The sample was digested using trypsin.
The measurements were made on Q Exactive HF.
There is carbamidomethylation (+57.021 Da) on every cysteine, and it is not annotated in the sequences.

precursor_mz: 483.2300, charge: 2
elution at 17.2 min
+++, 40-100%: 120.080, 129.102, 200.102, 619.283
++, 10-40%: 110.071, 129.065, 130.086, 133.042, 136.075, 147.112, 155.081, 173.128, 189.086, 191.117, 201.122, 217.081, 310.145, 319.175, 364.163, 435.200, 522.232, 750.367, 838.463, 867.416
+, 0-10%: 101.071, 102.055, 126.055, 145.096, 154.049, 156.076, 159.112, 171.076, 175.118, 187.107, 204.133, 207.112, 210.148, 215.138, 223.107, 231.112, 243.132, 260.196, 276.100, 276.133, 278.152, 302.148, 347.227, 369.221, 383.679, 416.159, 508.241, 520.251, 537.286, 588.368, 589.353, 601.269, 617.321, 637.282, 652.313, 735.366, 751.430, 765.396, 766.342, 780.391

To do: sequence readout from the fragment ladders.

The precursor's neutral mass is 964.445 Da, given m/z 483.2300 and charge 2+.

y series, read from the C-terminus, beginning at water plus a proton (19.018):
y1 147.112: +128.094 = K
y2 204.133: +57.021 = G
y3 364.163: +160.030 = C(+57.02)
y4 435.200: +71.037 = A
y5 522.232: +87.032 = S
y6 619.283: +97.051 = P
Delta (MH+ - last y): 346.17 = an open gap

Reading from the N-terminal end, the b series starts at a proton (1.007):
b(n) 129.065: +128.058 = maybe Q, or A + G; order not shown
b(n) 200.102: +71.037 = A

Given the precursor mass, the b ion at 200.102 and the y ion at 619.283 break bonds that are 147.08 apart: F

Together the steps give <gap 128.058>AFPSACGK, with each open stretch written as its mass.

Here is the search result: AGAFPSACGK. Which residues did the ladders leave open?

AG weighs 128.059, for the gap of 128.058.
The peptide's calculated mass is 964.444 Da.

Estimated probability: 99%
Explained peaks:
- a2, 101.071
- immonium F, 120.080
- b2, 129.065
- y1-H2O, 129.102
- y1-NH3, 130.086
- immonium C(cam), 133.042
- y1, 147.112
- y2-NH3, 187.107
- b3, 200.102
- y2, 204.133
- internal GAF, 276.133
- y6(2+), 310.145
- y3, 364.163
- y7(2+), 383.679
- internal PSAC, 416.159
- y4, 435.200
- y5, 522.232
- y6-H2O, 601.269
- y6, 619.283